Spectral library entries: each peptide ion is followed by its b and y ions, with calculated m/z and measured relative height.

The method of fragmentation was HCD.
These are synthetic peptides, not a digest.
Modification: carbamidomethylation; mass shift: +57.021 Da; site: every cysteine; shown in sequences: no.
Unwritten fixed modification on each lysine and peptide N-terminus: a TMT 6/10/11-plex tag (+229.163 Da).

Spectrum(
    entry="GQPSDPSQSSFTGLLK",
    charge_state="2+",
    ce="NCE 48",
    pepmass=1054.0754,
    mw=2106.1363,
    peakList=[(287.192, 100, "b1"), (376.276, 46, "y1"), (415.250, 85, "b2"), (489.360, 19, "y2"), (512.303, 3, "b3"), (599.335, 8, "b4"), (602.444, 3, "y3"), (659.465, 7, "y4"), (714.362, 42, "b5"), (760.513, 4, "y5"), (898.447, 2, "b7"), (907.581, 1, "y6")]
)

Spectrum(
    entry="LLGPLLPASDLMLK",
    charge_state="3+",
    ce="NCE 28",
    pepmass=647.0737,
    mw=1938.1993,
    peakList=[(376.276, 37, "y1"), (489.360, 47, "y2"), (513.360, 8, "b3"), (552.320, 35, "y8²⁺"), (620.400, 29, "y3"), (723.497, 25, "b5"), (733.484, 8, "y4"), (836.581, 100, "b6"), (848.511, 6, "y5"), (935.543, 7, "y6"), (1004.671, 5, "b8"), (1006.580, 6, "y7"), (1103.633, 13, "y8"), (1206.729, 10, "b10")]
)

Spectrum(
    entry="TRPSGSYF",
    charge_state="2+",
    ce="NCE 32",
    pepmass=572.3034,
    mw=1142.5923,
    peakList=[(166.086, 66, "y1"), (329.150, 49, "y2"), (331.218, 7, "b1"), (336.206, 10, "b4²⁺"), (364.716, 11, "b5²⁺"), (408.232, 53, "b6²⁺"), (416.182, 1, "y3"), (487.319, 21, "b2"), (489.764, 100, "b7²⁺"), (584.372, 1, "b3"), (657.288, 21, "y6"), (728.425, 6, "b5"), (813.389, 8, "y7"), (815.457, 24, "b6"), (978.521, 18, "b7")]
)

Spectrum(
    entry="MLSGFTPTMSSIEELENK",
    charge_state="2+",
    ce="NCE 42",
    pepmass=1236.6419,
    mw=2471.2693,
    peakList=[(361.211, 100, "b1"), (376.276, 36, "y1"), (474.295, 49, "b2"), (490.319, 45, "y2"), (561.327, 38, "b3"), (618.348, 63, "b4"), (619.361, 32, "y3"), (732.445, 15, "y4"), (765.417, 51, "b5"), (861.488, 11, "y5"), (866.464, 35, "b6"), (990.531, 13, "y6"), (1064.565, 7, "b8"), (1103.615, 4, "y7"), (1190.647, 4, "y8"), (1277.679, 5, "y9")]
)

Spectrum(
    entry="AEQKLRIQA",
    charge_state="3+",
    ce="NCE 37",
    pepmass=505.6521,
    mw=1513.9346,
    peakList=[(218.114, 6, "y2"), (301.207, 12, "b1"), (331.198, 3, "y3"), (430.250, 21, "b2"), (458.287, 100, "b4²⁺"), (479.324, 6, "y6²⁺"), (487.299, 9, "y4"), (514.829, 36, "b5²⁺"), (543.353, 21, "y7²⁺"), (558.308, 6, "b3"), (600.383, 9, "y5"), (607.875, 21, "y8²⁺"), (649.421, 6, "b7²⁺")]
)

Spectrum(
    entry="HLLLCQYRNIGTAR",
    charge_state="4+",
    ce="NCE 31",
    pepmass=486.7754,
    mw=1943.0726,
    peakList=[(175.119, 7, "y1"), (184.118, 4, "b1²⁺"), (240.660, 11, "b2²⁺"), (246.156, 1, "y2"), (297.202, 13, "b3²⁺"), (347.204, 2, "y3"), (353.744, 3, "b4²⁺"), (367.229, 51, "b1"), (394.230, 3, "y7²⁺"), (404.225, 11, "y4"), (413.540, 3, "y10³⁺"), (433.760, 1, "b5²⁺"), (451.235, 1, "y11³⁺"), (475.762, 13, "y8²⁺"), (476.597, 1, "b9³⁺"), (480.313, 63, "b2"), (517.309, 2, "y5"), (539.791, 26, "y9²⁺"), (593.397, 34, "b3"), (619.807, 100, "y10²⁺"), (631.352, 4, "y6"), (676.349, 100, "y11²⁺"), (706.481, 7, "b4"), (714.393, 6, "b9²⁺"), (732.891, 21, "y12²⁺"), (789.433, 2, "y13²⁺")]
)

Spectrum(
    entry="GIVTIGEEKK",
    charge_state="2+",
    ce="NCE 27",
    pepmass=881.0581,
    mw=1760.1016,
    peakList=[(287.192, 20, "b1"), (376.276, 44, "y1"), (400.276, 71, "b2"), (499.344, 87, "b3"), (524.824, 9, "y5²⁺"), (581.366, 10, "y6²⁺"), (600.392, 58, "b4"), (631.890, 28, "y7²⁺"), (681.424, 21, "y8²⁺"), (693.424, 27, "b9²⁺"), (713.476, 91, "b5"), (733.534, 53, "y2"), (737.966, 11, "y9²⁺"), (770.497, 19, "b6"), (899.540, 44, "b7"), (991.619, 14, "y4"), (1028.583, 29, "b8"), (1048.640, 100, "y5"), (1161.724, 33, "y6"), (1262.772, 53, "y7"), (1361.840, 34, "y8"), (1385.840, 14, "b9")]
)

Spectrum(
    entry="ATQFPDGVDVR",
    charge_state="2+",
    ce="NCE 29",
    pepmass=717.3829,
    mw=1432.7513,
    peakList=[(175.119, 8, "y1"), (274.187, 100, "y2"), (301.207, 7, "b1"), (402.255, 3, "b2"), (530.314, 8, "b3"), (545.304, 33, "y5"), (677.382, 19, "b4"), (757.384, 8, "y7"), (889.462, 36, "b6"), (904.452, 3, "y8"), (1032.511, 1, "y9"), (1045.552, 4, "b8"), (1133.559, 7, "y10"), (1160.578, 75, "b9"), (1259.647, 4, "b10")]
)